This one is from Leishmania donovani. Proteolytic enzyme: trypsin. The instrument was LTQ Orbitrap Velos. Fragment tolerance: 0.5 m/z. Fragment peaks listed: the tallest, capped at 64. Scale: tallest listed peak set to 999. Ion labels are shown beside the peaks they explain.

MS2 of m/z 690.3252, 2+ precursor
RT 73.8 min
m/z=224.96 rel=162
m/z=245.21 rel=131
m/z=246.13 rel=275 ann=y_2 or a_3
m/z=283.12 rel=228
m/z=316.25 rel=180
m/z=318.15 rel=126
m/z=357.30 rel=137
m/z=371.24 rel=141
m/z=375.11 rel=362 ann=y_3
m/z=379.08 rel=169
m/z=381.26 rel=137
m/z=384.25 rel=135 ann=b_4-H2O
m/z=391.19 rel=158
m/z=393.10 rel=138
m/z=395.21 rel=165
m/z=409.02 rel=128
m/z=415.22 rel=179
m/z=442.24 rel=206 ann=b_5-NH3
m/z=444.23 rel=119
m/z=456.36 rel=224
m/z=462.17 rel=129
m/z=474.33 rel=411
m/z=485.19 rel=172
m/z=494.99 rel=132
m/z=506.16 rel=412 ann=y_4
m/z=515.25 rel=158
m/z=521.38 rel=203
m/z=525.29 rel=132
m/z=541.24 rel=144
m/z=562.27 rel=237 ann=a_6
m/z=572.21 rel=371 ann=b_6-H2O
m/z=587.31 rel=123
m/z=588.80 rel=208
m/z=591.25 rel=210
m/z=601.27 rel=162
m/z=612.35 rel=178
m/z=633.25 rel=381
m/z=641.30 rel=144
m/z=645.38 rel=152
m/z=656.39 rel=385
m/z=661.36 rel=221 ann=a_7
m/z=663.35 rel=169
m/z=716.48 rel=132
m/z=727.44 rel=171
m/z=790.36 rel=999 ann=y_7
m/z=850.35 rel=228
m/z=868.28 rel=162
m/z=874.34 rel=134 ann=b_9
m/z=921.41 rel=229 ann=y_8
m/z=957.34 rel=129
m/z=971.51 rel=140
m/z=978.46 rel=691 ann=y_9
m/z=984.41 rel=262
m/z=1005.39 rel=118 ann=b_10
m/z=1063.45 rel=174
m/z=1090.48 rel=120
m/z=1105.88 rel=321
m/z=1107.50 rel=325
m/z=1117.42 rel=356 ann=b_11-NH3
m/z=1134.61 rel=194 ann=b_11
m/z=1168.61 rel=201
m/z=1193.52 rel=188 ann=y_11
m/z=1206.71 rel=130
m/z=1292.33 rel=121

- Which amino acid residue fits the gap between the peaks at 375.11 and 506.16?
  A difference of 131.05 is observed; it matches methionine (M), residue mass 131.04.

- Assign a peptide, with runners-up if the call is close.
  VSSQGMVGQMEAR
Certainty: secure, 99%